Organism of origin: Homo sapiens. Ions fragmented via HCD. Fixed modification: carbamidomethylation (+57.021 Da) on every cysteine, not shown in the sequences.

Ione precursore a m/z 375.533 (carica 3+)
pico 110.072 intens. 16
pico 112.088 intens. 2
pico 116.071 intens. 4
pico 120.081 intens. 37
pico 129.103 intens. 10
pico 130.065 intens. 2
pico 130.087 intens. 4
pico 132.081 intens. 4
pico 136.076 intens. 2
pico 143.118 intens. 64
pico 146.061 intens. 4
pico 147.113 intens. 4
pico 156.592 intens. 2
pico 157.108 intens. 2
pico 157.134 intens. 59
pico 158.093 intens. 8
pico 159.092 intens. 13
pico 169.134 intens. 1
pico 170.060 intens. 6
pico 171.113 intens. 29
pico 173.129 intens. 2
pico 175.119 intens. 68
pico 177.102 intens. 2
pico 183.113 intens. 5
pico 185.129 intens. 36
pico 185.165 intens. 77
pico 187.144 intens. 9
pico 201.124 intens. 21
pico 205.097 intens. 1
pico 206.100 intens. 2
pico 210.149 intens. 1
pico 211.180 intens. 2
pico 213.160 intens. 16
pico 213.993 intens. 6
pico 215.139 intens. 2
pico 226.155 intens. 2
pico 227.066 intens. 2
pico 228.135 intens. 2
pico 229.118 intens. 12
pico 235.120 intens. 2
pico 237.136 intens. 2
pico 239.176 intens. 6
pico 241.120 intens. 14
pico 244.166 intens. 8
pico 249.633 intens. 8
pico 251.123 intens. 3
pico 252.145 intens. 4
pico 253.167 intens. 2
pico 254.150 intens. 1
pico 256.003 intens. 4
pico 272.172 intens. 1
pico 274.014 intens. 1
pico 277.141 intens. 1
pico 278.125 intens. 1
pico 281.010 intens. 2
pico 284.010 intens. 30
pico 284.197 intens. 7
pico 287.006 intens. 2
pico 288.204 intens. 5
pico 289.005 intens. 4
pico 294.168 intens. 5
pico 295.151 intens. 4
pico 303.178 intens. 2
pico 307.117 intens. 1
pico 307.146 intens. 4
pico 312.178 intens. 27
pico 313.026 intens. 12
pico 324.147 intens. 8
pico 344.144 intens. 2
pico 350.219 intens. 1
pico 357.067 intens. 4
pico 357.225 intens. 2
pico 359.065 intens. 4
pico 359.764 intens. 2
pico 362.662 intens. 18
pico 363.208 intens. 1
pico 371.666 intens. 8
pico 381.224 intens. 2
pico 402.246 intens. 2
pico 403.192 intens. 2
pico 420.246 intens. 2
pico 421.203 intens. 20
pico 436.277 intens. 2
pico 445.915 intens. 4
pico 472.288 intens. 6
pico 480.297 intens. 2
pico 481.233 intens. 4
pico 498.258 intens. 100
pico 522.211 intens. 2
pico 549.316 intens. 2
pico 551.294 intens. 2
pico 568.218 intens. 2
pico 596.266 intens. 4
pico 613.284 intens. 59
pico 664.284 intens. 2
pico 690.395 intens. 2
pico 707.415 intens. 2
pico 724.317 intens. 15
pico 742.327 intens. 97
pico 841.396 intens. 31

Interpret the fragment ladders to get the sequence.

With m/z 375.533 and charge 3+, the precursor has a neutral mass of 1123.577 Da.

y ions read from the C-terminal end; the starting point is water plus a proton (19.018):
y1 175.119: +156.101 = R
y2 312.178: +137.059 = H
y3 498.258: +186.080 = W
y4 613.284: +115.026 = D
y5 742.327: +129.043 = E
y6 841.396: +99.069 = V
Step from the last y ion to MH+: 283.19 = residues left unassigned

b fragments, read from the N-terminus, starting with one proton (1.007):
b2 171.113: +170.106 = a gap (could be A + V, or G + L/I, in either order)
b3 284.197: +113.084 = L/I

From these steps alone: [170.106]LVEDWHR. Leu and Ile weigh the same, so both are written L.

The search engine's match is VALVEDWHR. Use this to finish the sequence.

Gap 170.106 -> VA (170.106)
Total: 1123.577 Da calculated, 1123.577 Da from the precursor.

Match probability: 0.99
Peak assignments: {"110.072": "imm(H)", "112.088": "imm(R-NH3)", "143.118": "a2", "156.592": "y2²⁺", "157.108": "y1-H2O", "157.134": "AL-CO internal", "158.093": "y1-NH3", "159.092": "imm(W)", "171.113": "b2", "175.119": "y1", "185.129": "AL internal", "185.165": "LV-CO internal", "201.124": "VE-CO internal", "213.160": "LV internal", "229.118": "VE internal", "241.120": "y3-NH3²⁺", "249.633": "y3²⁺", "284.197": "b3", "294.168": "y2-H2O", "295.151": "y2-NH3", "307.146": "y4²⁺", "312.178": "y2", "324.147": "WH internal", "344.144": "VED internal", "362.662": "y5-H2O²⁺", "371.666": "y5²⁺", "421.203": "y6²⁺", "481.233": "y3-NH3", "498.258": "y3", "568.218": "EDWH internal", "613.284": "y4", "724.317": "y5-H2O", "742.327": "y5", "841.396": "y6"}